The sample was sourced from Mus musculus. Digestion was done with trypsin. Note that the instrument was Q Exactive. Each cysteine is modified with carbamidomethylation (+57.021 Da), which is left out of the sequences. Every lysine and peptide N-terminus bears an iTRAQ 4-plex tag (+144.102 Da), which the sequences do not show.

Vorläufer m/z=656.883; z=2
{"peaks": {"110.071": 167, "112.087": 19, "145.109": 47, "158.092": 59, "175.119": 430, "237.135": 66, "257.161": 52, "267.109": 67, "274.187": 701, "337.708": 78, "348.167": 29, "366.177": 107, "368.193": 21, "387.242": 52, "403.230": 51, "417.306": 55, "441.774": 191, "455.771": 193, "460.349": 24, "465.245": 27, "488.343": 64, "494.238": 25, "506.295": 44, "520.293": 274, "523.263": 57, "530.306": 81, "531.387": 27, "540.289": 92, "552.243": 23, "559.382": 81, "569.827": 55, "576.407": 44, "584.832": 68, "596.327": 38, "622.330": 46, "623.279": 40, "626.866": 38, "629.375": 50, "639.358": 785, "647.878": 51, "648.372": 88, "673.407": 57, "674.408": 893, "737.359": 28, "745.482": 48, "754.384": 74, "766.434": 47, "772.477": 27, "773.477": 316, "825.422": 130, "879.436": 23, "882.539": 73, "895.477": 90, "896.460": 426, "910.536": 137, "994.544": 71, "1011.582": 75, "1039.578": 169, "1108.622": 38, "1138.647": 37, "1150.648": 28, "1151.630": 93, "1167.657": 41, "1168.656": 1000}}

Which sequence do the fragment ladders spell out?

For precursor m/z 656.883 and charge 2+: neutral mass 1311.751 Da.

y series, C-terminal end first, starting from the mass of water plus a proton (19.018):
y1 175.119: +156.101 = R
y2 274.187: +99.068 = V
y3 403.230: +129.043 = E
y4 540.289: +137.059 = H
y5 639.358: +99.069 = V
y6 754.384: +115.026 = D
y7 825.422: +71.038 = A
y8 896.460: +71.038 = A
From the last y ion to the whole peptide (MH+): 416.30 = K(+144.10) with the terminal +144.10

b ladder from the N-terminus, baseline proton = 1.007:
b1 417.306: +416.299 = K(+144.10) with the terminal +144.10
b2 488.343: +71.037 = A
b3 559.382: +71.039 = A
b4 674.408: +115.026 = D
b5 773.477: +99.069 = V
b6 910.536: +137.059 = H
b7 1039.578: +129.042 = E
b8 1138.647: +99.069 = V
What is left from the last b ion to MH+ less water: 156.10 = R

It matches KAADVHEVR, which is 1311.750 Da by calculation.

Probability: 99%
Labelled peaks: {"imm. H": 110.07, "imm. R-NH3": 112.09, "cleaved tag": 145.11, "y1-NH3": 158.09, "y1": 175.12, "internal-VH": 237.14, "y2-NH3": 257.16, "internal-HE": 267.11, "y2": 274.19, "b4²⁺": 337.71, "internal-VHE-H2O": 348.17, "internal-VHE": 366.18, "b5²⁺": 387.24, "y3": 403.23, "b1": 417.31, "b6²⁺": 455.77, "a2": 460.35, "internal-VHEV": 465.25, "b2": 488.34, "b7²⁺": 520.29, "y4-NH3": 523.26, "a3": 531.39, "y4": 540.29, "b3": 559.38, "b8²⁺": 569.83, "y5-NH3": 622.33, "y5": 639.36, "precursor-H2O²⁺": 647.88, "precursor-NH3²⁺": 648.37, "b4": 674.41, "y6-NH3": 737.36, "a5": 745.48, "y6": 754.38, "b5": 773.48, "y7": 825.42, "y8-NH3": 879.44, "a6": 882.54, "y8": 896.46, "b6": 910.54, "a7": 1011.58, "b7": 1039.58, "b8": 1138.65}